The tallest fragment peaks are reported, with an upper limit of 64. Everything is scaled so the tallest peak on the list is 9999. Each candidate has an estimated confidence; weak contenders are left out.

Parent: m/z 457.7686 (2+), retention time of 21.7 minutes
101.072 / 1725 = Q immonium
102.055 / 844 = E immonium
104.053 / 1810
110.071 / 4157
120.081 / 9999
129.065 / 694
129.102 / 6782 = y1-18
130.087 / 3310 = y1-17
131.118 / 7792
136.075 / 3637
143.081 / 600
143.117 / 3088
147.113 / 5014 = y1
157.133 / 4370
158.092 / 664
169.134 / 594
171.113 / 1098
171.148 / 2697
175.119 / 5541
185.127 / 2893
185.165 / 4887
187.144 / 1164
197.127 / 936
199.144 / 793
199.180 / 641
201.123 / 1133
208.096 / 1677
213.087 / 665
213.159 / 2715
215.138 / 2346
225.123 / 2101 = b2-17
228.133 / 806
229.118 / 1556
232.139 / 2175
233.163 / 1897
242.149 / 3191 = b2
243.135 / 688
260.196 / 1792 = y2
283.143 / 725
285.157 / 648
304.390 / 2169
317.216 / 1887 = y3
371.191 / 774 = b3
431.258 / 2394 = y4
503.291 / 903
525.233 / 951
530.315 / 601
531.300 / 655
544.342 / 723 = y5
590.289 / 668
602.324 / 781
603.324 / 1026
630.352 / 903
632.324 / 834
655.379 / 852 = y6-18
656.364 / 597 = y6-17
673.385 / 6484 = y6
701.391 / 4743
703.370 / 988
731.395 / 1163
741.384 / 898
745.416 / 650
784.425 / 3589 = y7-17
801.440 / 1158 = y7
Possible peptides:
* LQEINGLK (confidence 99%)
Mods: none
Chemical formula: C40H71N11O13
Calculated mass: 913.5233 Da
Precursor error: -0.7 ppm
Explained intensity: 32%
Protein: 2'-phosphotransferase (PCOR1329_LOCUS22109, A0ABN9RP14)
Observed mass: 913.523 Da

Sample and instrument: The sample is from Prorocentrum donghaiense. The protease used was trypsin. Acquisition: HCD on Q Exactive HF.